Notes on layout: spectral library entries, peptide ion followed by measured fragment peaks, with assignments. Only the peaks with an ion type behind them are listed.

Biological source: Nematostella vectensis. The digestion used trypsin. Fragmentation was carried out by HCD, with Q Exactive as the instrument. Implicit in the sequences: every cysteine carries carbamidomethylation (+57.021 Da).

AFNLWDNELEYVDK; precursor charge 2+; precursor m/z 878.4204
#1 129.1030, 32 (y1-H2O)
#2 130.0867, 11 (y1-NH3)
#3 136.0763, 29 (imm Y)
#4 147.1131, 23 (y1)
#5 159.0924, 30 (imm W)
#6 191.1188, 48 (a2)
#7 200.1402, 32 (NL-CO internal)
#8 219.1133, 47 (b2)
#9 228.1346, 17 (NL internal)
#10 244.1308, 12 (y2-H2O)
#11 262.1187, 12 (FN internal)
#12 262.1431, 26 (y2)
#13 333.1565, 100 (b3)
#14 361.2072, 18 (y3)
#15 418.2461, 20 (a4)
#16 446.2407, 25 (b4)
#17 524.2722, 37 (y4)
#18 632.3237, 13 (b5)
#19 653.3172, 15 (y5)
#20 766.3976, 15 (y6)
#21 1009.4832, 18 (y8)
#22 1124.5149, 58 (y9)
#23 1310.5920, 78 (y10)
#24 1423.6801, 16 (y11)
Assignment confidence: confident, 99%